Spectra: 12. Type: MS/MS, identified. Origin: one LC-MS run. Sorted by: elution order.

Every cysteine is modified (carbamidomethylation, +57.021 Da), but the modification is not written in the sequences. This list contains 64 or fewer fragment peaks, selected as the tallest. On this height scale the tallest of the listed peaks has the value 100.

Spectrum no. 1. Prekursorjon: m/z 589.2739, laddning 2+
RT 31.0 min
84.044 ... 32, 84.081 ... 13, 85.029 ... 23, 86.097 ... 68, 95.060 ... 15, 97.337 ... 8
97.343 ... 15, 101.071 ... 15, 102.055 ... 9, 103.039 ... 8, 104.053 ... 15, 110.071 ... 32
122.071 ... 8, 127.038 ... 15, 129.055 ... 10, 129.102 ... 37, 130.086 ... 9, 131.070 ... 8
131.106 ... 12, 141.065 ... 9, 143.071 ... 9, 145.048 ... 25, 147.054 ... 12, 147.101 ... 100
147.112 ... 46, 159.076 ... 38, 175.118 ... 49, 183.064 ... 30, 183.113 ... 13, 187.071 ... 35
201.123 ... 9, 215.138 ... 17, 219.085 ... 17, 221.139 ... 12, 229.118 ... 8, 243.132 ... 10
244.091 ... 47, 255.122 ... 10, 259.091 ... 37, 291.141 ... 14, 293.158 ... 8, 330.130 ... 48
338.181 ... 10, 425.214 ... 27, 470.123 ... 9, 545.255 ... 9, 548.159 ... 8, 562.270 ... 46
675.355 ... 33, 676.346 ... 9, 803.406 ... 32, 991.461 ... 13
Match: DAGMQLHSYR - confident
Calculated mass: 1176.5346 Da
Share of listed intensity explained: 42%
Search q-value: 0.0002
Assignments:
imm. Q-NH3	84.044
imm. L/I	86.097
imm. Q	101.071
imm. M	104.053
imm. H	110.071
a2	159.076
y1	175.118
b2	187.071
b3	244.091
y2	338.181
y3	425.214
y4	562.270
y5	675.355
y6	803.406

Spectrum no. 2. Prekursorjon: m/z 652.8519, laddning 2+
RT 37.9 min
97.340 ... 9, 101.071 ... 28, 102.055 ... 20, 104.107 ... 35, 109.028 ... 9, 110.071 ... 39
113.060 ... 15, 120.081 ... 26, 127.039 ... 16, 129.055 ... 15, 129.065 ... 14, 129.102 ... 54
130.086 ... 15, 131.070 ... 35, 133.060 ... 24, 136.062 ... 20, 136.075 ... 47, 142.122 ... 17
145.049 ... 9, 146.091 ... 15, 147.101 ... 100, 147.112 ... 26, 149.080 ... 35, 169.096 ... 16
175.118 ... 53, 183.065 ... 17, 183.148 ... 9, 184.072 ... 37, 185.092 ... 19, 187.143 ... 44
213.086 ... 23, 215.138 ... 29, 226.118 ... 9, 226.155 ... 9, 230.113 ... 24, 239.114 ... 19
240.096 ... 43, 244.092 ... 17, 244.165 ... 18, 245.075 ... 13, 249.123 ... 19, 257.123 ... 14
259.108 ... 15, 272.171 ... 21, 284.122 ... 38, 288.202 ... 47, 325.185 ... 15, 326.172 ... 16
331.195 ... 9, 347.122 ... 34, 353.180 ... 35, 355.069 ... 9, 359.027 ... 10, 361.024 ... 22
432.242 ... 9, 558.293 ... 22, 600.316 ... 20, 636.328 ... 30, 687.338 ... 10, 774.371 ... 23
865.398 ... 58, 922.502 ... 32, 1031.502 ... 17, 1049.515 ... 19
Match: DPAVSALHIEPR - fairly confident
Calculated mass: 1303.6884 Da
Share of listed intensity explained: 18%
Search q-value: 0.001
Assignments:
imm. E	102.055
imm. H	110.071
y1	175.118
a2	185.092
b2	213.086
y2	272.171
b3	284.122
b7-H2O	636.328
y8	922.502

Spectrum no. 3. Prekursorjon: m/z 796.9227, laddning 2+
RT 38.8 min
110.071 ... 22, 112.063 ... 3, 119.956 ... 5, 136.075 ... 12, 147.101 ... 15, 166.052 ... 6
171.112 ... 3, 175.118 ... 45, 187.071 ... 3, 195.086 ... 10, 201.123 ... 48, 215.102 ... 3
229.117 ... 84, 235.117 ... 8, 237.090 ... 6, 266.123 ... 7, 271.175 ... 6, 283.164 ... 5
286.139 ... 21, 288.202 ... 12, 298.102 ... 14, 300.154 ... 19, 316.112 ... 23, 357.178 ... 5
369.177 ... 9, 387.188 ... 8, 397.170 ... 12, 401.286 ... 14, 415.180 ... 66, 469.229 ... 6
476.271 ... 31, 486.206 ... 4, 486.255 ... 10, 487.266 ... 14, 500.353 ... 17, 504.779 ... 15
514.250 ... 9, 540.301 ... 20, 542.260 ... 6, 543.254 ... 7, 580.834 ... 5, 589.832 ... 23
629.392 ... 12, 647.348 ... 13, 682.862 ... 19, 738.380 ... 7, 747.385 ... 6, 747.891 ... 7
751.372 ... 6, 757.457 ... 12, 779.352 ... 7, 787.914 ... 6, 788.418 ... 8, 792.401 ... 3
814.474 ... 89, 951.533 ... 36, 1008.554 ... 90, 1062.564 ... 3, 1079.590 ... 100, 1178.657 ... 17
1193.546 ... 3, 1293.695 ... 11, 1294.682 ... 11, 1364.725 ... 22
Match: VEADVAGHGQEVLIR - confident
Calculated mass: 1591.8318 Da
Share of listed intensity explained: 88%
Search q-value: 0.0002
Assignments:
imm. H	110.071
internal-VA	171.112
y1	175.118
internal-AD	187.071
internal-GH	195.086
a2	201.123
internal-DV	215.102
b2	229.117
internal-AGH	266.123
y2-NH3	271.175
internal-ADV	286.139
y2	288.202
internal-EAD-H2O	298.102
b3	300.154
internal-EAD	316.112
internal-QEV	357.178
a4	387.188
b4-H2O	397.170
y3	401.286
b4	415.180
y8²⁺	476.271
a5	486.255
y4	500.353
y9²⁺	504.779
b5	514.250
y10²⁺	540.301
y11-H2O²⁺	580.834
y11²⁺	589.832
y5	629.392
y12²⁺	647.348
y13²⁺	682.862
y14-H2O²⁺	738.380
y14²⁺	747.385
y14²⁺ M+1	747.891
y6	757.457
precursor-H2O²⁺	787.914
precursor-H2O²⁺ M+1	788.418
y7	814.474
y8	951.533
y9	1008.554
y10-NH3	1062.564
y10	1079.590
y11	1178.657
y12	1293.695
y13	1364.725

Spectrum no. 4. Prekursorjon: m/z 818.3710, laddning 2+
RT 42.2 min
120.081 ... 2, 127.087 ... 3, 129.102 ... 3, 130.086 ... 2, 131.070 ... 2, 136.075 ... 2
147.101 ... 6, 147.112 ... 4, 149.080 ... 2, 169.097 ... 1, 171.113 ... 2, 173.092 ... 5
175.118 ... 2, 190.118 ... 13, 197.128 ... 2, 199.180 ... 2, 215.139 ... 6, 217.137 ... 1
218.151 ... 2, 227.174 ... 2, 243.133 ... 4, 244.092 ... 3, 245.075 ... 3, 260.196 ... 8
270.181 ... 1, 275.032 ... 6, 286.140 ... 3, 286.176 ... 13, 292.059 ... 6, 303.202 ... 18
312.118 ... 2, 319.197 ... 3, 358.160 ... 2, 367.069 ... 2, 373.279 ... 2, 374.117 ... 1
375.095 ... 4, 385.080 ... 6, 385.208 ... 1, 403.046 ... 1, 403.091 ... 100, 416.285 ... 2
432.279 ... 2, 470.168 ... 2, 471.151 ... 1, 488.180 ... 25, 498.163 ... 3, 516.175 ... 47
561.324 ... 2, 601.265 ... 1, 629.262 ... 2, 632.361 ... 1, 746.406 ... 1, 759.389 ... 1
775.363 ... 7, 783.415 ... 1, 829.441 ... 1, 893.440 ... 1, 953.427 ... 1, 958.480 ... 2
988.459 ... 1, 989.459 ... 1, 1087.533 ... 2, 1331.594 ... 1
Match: LEEEEEMNAELTAK - fairly confident
Calculated mass: 1634.7345 Da
Share of listed intensity explained: 8%
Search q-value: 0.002
Assignments:
y1-H2O	129.102
y1-NH3	130.086
y1	147.112
a2	215.139
y2	218.151
b2	243.133
y3	319.197
y4	432.279
y5	561.324
y6	632.361
y7	746.406
y9-NH3	989.459

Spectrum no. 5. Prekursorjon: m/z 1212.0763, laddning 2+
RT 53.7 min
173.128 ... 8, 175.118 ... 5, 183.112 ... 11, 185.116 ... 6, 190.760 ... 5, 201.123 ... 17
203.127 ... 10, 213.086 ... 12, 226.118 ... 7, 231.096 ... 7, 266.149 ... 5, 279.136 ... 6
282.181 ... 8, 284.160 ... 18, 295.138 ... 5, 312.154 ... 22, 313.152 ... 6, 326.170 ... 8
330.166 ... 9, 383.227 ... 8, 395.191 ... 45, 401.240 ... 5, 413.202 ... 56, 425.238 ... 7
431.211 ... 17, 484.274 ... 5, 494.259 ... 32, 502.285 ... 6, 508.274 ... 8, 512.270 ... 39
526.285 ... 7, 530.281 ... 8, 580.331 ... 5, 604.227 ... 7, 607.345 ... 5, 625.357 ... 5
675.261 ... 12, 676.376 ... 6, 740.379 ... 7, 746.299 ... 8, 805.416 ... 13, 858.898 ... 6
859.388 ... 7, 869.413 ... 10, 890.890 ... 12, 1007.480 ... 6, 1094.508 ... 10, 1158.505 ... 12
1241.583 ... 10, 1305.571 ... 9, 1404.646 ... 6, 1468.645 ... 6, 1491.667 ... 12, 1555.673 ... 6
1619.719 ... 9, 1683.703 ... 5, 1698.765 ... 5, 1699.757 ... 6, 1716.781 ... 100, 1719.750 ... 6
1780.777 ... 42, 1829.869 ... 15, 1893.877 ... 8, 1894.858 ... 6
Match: ETVTVLPGASYFSSDESFAM[+15.9949]IR - confident
Calculated mass: 2422.1362 Da
Share of listed intensity explained: 62%
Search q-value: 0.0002
Assignments:
y1	175.118
b2-H2O	213.086
internal-PGA	226.118
b2	231.096
b3-H2O	312.154
b3	330.166
internal-TVTV	401.240
b4-H2O	413.202
b4	431.211
a5	502.285
b5-H2O	512.270
b5	530.281
b6-H2O	625.357
y6-CH4SO	676.376
y6	740.379
y7-CH4SO	805.416
y16-CH4SO²⁺	858.898
y7	869.413
y16²⁺	890.890
y9-CH4SO	1007.480
y10-CH4SO	1094.508
y10	1158.505
y11	1305.571
y12-CH4SO	1404.646
y12	1468.645
y13-CH4SO	1491.667
y13	1555.673
y15-CH4SO	1619.719
y16-CH4SO	1716.781
y16	1780.777
y17-CH4SO	1829.869
y17	1893.877

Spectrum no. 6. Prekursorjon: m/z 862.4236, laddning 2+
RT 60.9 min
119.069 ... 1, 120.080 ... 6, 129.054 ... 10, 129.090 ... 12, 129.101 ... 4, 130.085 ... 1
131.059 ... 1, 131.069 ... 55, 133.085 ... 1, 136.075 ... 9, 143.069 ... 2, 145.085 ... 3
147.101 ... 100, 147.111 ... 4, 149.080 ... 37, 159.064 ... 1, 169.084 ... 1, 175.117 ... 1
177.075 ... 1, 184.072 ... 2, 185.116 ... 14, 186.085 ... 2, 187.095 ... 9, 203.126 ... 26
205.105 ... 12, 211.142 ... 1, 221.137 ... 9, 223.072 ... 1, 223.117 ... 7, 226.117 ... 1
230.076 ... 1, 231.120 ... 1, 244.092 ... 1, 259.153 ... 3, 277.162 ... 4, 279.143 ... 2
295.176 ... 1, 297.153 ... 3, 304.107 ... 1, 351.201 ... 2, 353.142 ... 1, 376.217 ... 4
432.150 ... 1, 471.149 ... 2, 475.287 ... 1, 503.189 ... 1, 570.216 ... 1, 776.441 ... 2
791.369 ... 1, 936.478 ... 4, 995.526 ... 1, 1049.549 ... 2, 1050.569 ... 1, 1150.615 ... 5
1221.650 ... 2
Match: ADMGGAATICSTIVSAAK - fairly confident
Calculated mass: 1722.8281 Da
Share of listed intensity explained: 8%
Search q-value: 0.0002
Assignments:
y1-H2O	129.101
y1-NH3	130.085
y1	147.111
y4	376.217
b5	432.150
y5	475.287
b6	503.189
y8	776.441
y9	936.478
y10	1049.549
y11	1150.615
y12	1221.650

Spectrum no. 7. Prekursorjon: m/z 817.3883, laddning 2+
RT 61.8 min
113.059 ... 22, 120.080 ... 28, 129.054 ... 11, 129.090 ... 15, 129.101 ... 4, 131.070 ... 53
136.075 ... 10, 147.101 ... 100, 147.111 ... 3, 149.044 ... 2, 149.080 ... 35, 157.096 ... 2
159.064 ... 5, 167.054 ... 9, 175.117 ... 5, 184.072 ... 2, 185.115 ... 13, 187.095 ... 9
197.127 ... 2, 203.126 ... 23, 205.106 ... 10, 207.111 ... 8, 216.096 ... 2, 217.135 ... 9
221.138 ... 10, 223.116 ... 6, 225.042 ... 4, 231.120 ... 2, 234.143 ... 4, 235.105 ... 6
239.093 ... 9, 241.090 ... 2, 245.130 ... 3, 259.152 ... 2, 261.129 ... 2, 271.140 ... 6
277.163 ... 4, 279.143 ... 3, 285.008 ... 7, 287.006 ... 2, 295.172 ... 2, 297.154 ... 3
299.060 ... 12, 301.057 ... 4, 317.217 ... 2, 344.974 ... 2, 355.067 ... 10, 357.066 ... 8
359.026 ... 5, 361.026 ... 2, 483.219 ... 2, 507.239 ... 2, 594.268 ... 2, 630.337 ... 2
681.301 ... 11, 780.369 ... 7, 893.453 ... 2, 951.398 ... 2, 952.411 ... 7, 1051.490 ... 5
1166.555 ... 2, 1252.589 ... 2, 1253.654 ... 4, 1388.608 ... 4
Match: FSFSGNTLVSSSADSK - fairly confident
Calculated mass: 1632.7631 Da
Share of listed intensity explained: 14%
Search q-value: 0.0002
Assignments:
imm. F	120.080
y1-H2O	129.101
y1	147.111
a2	207.111
y2	234.143
b2	235.105
y5	507.239
y6	594.268
y7	681.301
y8	780.369
y9	893.453
y13	1252.589

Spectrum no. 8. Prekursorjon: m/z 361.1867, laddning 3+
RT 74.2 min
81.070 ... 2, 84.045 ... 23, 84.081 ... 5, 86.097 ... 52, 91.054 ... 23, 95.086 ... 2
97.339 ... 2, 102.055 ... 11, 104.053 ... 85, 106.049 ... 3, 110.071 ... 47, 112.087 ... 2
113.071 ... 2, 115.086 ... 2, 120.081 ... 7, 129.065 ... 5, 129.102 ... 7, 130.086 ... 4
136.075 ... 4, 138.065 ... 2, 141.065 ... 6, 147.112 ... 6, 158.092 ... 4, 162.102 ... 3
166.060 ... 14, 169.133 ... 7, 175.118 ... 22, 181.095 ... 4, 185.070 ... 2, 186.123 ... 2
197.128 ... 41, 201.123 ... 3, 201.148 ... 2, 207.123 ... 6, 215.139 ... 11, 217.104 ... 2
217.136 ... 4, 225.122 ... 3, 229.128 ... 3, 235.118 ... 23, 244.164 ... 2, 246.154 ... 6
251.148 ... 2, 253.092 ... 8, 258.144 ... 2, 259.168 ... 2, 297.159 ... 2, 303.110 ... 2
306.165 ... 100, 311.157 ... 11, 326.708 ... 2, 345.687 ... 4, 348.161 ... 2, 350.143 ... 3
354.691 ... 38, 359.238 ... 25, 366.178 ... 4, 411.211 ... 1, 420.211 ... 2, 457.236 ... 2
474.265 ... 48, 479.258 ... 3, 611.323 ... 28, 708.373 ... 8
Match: ELMPHDLAR - confident
Calculated mass: 1080.5386 Da
Share of listed intensity explained: 74%
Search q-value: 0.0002
Assignments:
imm. E-H2O	84.045
imm. L/I	86.097
a1	102.055
imm. M	104.053
imm. H	110.071
imm. R-NH3	112.087
y1-NH3	158.092
y1	175.118
internal-PH-CO	207.123
a2	215.139
b2-H2O	225.122
y2-NH3	229.128
internal-PH	235.118
y2	246.154
internal-HD	253.092
y5-H2O²⁺	297.159
y5²⁺	306.165
y6-H2O²⁺	345.687
internal-PHD	350.143
y6²⁺	354.691
y3	359.238
y7²⁺	420.211
y4-NH3	457.236
y4	474.265
y5	611.323
y6	708.373

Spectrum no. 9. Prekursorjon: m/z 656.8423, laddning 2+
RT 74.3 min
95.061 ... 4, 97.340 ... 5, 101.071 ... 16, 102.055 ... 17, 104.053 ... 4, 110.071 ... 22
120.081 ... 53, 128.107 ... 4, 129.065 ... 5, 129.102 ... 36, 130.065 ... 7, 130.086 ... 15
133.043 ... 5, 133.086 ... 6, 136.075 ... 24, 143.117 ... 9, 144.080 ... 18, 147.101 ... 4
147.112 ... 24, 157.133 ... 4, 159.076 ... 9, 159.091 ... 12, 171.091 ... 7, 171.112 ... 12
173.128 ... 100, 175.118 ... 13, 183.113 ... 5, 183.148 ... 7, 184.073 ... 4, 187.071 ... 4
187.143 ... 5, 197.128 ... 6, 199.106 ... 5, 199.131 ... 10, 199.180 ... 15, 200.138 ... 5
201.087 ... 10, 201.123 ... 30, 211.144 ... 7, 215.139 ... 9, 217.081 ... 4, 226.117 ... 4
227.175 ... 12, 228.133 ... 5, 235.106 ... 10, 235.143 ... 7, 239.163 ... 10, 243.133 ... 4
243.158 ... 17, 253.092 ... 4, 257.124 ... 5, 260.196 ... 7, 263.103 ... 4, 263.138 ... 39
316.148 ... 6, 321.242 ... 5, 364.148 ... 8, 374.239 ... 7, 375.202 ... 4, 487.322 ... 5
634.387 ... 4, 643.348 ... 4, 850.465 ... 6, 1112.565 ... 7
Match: TVDFSEFLNIK - confident
Calculated mass: 1311.6711 Da
Share of listed intensity explained: 45%
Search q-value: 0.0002
Assignments:
imm. E	102.055
imm. F	120.081
y1-H2O	129.102
y1-NH3	130.086
y1	147.112
a2	173.128
b2-H2O	183.113
b2	201.123
y2	260.196
b3	316.148
internal-FSE	364.148
y3	374.239
internal-FLN	375.202
y4	487.322
y5	634.387
y7	850.465
y9	1112.565

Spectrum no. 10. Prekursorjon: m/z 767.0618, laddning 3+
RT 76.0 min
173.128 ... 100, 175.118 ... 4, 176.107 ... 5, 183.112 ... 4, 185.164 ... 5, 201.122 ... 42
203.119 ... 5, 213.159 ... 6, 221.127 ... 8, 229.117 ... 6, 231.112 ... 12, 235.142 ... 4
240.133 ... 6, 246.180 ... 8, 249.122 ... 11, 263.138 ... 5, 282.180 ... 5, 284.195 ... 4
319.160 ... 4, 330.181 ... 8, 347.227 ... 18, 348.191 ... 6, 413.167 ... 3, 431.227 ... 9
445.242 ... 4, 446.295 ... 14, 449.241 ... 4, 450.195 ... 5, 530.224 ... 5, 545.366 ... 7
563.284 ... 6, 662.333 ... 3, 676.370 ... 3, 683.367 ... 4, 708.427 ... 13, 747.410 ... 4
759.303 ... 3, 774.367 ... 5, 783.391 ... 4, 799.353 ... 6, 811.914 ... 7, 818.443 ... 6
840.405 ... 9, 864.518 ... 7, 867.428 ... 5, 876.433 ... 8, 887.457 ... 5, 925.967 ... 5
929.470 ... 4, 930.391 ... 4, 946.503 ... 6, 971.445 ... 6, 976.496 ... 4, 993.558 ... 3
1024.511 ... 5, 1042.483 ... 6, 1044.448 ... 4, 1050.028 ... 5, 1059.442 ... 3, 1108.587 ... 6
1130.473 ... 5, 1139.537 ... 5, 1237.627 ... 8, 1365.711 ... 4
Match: SIFTVEGAEKEDEGVYVVTVK - confident
Calculated mass: 2298.1631 Da
Share of listed intensity explained: 68%
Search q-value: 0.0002
Assignments:
a2	173.128
b2-H2O	183.112
b2	201.122
internal-FT-CO	221.127
internal-VE	229.117
internal-FT-H2O	231.112
internal-VY-CO	235.142
y2	246.180
internal-FT	249.122
internal-VY	263.138
b3-H2O	330.181
y3	347.227
b3	348.191
b4-H2O	431.227
y4	446.295
b4	449.241
y5	545.366
y12²⁺	683.367
y6	708.427
y15²⁺	811.914
y8	864.518
y16-H2O²⁺	867.428
y16²⁺	876.433
y17²⁺	925.967
y18²⁺	976.496
y9	993.558
y19²⁺	1050.028
y10	1108.587
y11	1237.627
y12	1365.711

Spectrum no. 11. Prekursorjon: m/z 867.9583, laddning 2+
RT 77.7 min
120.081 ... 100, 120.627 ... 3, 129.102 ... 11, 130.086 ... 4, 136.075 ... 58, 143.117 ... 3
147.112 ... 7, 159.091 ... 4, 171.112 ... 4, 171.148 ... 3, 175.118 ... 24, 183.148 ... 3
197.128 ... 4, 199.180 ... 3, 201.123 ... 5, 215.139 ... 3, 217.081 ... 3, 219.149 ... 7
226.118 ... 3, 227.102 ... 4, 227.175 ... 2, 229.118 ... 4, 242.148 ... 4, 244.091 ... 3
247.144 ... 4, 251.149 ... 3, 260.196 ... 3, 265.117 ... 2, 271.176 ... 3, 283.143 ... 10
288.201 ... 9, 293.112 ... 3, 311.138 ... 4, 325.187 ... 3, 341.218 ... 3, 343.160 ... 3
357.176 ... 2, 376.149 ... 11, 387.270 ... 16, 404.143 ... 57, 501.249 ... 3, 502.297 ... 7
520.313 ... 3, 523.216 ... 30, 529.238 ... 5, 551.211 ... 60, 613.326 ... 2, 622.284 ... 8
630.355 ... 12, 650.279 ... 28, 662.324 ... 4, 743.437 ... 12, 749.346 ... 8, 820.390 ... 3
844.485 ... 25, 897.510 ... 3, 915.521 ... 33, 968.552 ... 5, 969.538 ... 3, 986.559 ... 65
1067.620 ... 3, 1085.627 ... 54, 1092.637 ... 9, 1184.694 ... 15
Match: [-17.0265]-QEYFVVAATLQDVIR - confident
Calculated mass: 1733.8988 Da
Share of listed intensity explained: 89%
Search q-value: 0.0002
Assignments:
imm. F	120.081
imm. Y	136.075
internal-VA-CO	143.117
internal-VA	171.112
y1	175.118
internal-TL-H2O	197.128
internal-TL	215.139
internal-FV-CO	219.149
internal-LQ	242.148
internal-QD	244.091
internal-FV	247.144
internal-EY-CO	265.117
y2-NH3	271.176
internal-YF-CO	283.143
y2	288.201
internal-EY	293.112
internal-YF	311.138
internal-VVAA	341.218
internal-QDV	343.160
internal-LQD	357.176
a3	376.149
y3	387.270
b3	404.143
y4	502.297
a4	523.216
b4	551.211
y5-NH3	613.326
a5	622.284
y5	630.355
b5	650.279
y6	743.437
b6	749.346
b7	820.390
y7	844.485
y8-H2O	897.510
y8	915.521
y9-H2O	968.552
y9-NH3	969.538
y9	986.559
y10-H2O	1067.620
y10	1085.627
y11	1184.694

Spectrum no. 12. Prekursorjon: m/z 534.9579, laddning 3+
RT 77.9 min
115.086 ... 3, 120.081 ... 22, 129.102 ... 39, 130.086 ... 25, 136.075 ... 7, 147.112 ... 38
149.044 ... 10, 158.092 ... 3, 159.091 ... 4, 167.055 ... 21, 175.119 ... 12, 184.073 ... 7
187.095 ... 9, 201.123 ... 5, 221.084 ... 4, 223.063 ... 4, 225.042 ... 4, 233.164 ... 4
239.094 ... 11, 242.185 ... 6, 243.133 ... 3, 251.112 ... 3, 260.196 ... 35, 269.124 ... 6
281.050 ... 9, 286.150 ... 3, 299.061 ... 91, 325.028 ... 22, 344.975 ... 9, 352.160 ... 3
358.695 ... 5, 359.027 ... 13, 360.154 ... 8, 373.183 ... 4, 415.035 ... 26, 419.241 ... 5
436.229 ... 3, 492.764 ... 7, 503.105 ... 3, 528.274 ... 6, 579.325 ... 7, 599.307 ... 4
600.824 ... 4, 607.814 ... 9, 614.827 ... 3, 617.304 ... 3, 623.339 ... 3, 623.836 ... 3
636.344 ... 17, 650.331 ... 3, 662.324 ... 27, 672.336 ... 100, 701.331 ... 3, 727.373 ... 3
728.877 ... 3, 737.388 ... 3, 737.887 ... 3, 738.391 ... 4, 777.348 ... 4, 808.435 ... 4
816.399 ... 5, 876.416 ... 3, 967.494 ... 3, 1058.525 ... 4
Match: ERLEAQTRPFDLK - confident
Calculated mass: 1601.8526 Da
Share of listed intensity explained: 43%
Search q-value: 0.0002
Assignments:
imm. F	120.081
y1-H2O	129.102
y1-NH3	130.086
y1	147.112
y2-H2O	242.185
y2	260.196
b2-NH3	269.124
b2	286.150
internal-PFD	360.154
b8²⁺	492.764
b4	528.274
b5	599.307
b10²⁺	614.827
b11²⁺	672.336
b6	727.373
b12²⁺	728.877
b8-NH3	967.494

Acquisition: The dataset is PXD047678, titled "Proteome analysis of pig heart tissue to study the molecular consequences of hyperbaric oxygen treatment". This sample is of Sus scrofa domesticus origin. Heart tissue minced, Triton X-100 extraction into pellet (myofilaments) and supernatant, SDS solubilisation, FASP digestion, C18/SCX stage-tip fractionation; nanoLC-MS/MS on Q Exactive, C18 column, data-dependent acquisition, positive mode. Sample details: material: heart tissue (left ventricle); treatment: control (normobaric ventilation); extract: Triton X-100 insoluble pellet (myofilaments). Digestion enzyme: trypsin. Mass spectrometer Q Exactive, fragmentation HCD.